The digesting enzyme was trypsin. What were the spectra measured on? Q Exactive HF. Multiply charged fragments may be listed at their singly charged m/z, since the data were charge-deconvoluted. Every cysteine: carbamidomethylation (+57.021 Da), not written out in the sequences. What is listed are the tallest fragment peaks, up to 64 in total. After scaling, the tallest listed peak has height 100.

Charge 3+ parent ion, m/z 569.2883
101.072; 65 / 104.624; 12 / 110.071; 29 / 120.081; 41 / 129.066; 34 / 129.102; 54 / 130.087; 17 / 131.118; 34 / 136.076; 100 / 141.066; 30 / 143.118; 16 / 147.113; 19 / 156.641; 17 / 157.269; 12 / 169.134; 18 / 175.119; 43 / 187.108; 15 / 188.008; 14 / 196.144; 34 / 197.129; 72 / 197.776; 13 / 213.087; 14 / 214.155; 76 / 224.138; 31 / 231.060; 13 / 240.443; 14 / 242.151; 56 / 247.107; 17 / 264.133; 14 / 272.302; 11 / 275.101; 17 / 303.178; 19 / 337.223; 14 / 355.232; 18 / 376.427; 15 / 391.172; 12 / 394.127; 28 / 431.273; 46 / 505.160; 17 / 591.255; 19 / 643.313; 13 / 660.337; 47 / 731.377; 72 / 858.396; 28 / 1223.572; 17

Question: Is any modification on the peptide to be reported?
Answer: No, there is none to report.

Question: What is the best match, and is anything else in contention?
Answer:
* QLLQYDDVANDQRK [high, 99%]

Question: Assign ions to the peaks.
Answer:
  147.113 y1+
  431.273 y3+
  660.337 y5+
  731.377 y6+
  1223.572 y10+
  242.151 b2+
  355.232 b3+
  129.102 y1-H2O+
  130.087 y1-NH3+
  643.313 y5-NH3+
  224.138 b2-H2O+
  337.223 b3-H2O+
  858.396 b7-H2O+
  101.072 a1+
  214.155 a2+
  231.060 int DD
  394.127 int YDD
  136.076 immonium Y

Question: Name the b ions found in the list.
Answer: b2 and b3.

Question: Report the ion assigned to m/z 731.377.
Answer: m/z 731.377 = y6+; the last 6 residues (ANDQRK), charge 1+.